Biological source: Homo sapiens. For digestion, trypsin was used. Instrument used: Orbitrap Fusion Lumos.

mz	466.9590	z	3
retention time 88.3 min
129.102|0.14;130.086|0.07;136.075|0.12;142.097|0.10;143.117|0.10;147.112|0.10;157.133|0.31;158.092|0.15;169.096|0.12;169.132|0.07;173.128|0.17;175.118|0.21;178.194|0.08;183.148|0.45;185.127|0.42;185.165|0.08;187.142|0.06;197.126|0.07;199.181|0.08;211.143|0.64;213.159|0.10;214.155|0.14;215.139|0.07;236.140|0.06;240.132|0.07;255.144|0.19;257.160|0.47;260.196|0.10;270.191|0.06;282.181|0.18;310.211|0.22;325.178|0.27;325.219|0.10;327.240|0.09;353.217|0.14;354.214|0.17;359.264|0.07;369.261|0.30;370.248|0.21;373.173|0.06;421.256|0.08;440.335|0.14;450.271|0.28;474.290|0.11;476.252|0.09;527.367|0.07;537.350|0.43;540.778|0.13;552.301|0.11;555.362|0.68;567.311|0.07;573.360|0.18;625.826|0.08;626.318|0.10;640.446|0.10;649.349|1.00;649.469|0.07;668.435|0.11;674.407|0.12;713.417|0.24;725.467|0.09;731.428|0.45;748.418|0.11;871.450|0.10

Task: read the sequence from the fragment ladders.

The precursor is at m/z 466.9590, its charge is 3+, and its neutral mass is 1397.855 Da.

From the C-terminus, the y series, with water plus one proton (19.018) as its origin:
y1 147.112: +128.094 = K
y2 260.196: +113.084 = L/I
y3 359.264: +99.068 = V
y4 474.290: +115.026 = D
y5 573.360: +99.070 = V
y6 674.407: +101.047 = T
y7 731.428: +57.021 = G
Last y -> MH+ (whole peptide): 667.43 = an open gap

b-ion ladder, read starting at the N-terminus, from a single proton (1.007):
b2 270.191: +269.184 = a gap, perhaps L/I + R
b3 369.261: +99.070 = V
b5 555.362: +186.101 = a gap, perhaps S + V
b7 725.467: +170.105 = a gap, perhaps A + V, or G + L/I

b 555.362 plus y 731.428 differs from the neutral mass plus two protons by 113.08 = L/I

Together the steps give {269.184}V{186.101}LGTVDVLK, with each open stretch written as its mass. I and L are not distinguished.

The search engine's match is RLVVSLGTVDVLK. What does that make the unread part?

269.184 Da is RL, whose residues add up to 269.185.
186.101 Da is VS, whose residues add up to 186.100.
Calculated mass 1397.861 Da; observed 1397.855 Da.

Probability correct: 99%
Annotation: 129.10 (y1-H2O), 130.09 (y1-NH3), 147.11 (y1), 260.20 (y2), 270.19 (b2), 359.26 (y3), 369.26 (b3), 373.17 (internal GTVD), 474.29 (y4), 527.37 (a5), 537.35 (b5-H2O), 555.36 (b5), 573.36 (y5), 674.41 (y6), 713.42 (y7-H2O), 725.47 (b7), 731.43 (y7)